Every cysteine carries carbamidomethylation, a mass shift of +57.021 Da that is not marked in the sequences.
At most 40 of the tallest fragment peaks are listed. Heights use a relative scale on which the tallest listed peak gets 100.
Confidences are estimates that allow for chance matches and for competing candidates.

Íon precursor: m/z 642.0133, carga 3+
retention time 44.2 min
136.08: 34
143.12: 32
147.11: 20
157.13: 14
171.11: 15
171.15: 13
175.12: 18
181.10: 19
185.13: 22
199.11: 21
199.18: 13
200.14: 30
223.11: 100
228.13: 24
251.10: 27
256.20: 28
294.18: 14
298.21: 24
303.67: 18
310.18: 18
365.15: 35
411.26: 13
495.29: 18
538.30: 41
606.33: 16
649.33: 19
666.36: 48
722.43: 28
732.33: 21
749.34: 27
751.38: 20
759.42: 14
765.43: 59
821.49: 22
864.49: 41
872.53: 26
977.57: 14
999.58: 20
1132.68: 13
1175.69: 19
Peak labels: a2 at 223.11, y6 at 765.43, y5 at 666.36, y7 at 864.49, y4 at 538.30, b3 at 365.15, imm. Y at 136.08, NI-CO internal at 200.14, b7 at 749.34, b2 at 251.10, NI internal at 228.13, PT internal at 199.11, b7-NH3 at 732.33, y1 at 147.11, y5-NH3 at 649.33, PT-H2O internal at 181.10, y2 at 310.18, PT-CO internal at 171.11, y8 at 977.57, VPTI internal at 411.26
Top hit: SYNIDGVPTIVVQGK[Carbamyl]YK
Assignment confidence: highly likely
Calculated monoisotopic mass: 1923.0102 Da | Mass error: +4.1 ppm | Share of listed intensity explained: 61% | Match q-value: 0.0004 | Precursor neutral mass: 1923.018 Da

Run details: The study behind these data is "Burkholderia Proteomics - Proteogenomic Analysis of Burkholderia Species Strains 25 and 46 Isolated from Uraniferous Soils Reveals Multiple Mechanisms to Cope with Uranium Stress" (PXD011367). This sample is of Burkholderia sp. H5.7(2011) origin. Sample details: strain: SRS-46; genome: SAMN08567954; material: cells; treatment: uranyl nitrate; dose: 1000 µM uranium; time: 1 day; medium: 4 M medium with 0.04% yeast extract. Proteins were proteolysed with trypsin. Instrument = Q Exactive.